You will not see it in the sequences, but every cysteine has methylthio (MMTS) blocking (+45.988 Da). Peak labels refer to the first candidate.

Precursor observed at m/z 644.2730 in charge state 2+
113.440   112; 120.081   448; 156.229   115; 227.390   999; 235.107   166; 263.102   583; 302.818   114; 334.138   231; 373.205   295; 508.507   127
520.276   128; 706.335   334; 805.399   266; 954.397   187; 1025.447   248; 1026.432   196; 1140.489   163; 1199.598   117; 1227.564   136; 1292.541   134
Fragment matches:
- y3 +PEK, 373.205
- y4 +F, 520.276
- y6 +AD, 706.335
- y7 +V, 805.399
- y8 +C, 954.397
- y9 +A, 1025.447
- y10 +D, 1140.489
- b2 +FD, 263.102
- b3 +A, 334.138
- a2, 235.107
- imm(F), 120.081
Assignment: FDACVADFPEK [confident]
Modifications: only the fixed ones
Calculated mass: 1286.5311 Da
Mass error: +0.2 ppm
Backbone bonds with an ion: 7 of 10
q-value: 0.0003
Source protein: Sorting nexin-17 (SNX17, Q15036)
Position in protein: 274-284

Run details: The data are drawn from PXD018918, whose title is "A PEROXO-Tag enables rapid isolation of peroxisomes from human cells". Species of origin: Homo sapiens. The study introduces a peroxisome-targeted 3XHA epitope tag (PEROXO-Tag) and an anti-HA immunoprecipitation workflow for rapid isolation of peroxisomes from HEK293T cells, characterised by proteomics. Sample details: strain: HEK293T; material: whole-cell lysate; extract: none (whole-cell digest); pool: Control-PEROXO and HA-PEROXO cells combined, high pH fractionated. Proteolytic enzyme: trypsin. Recorded on Q Exactive HF-X.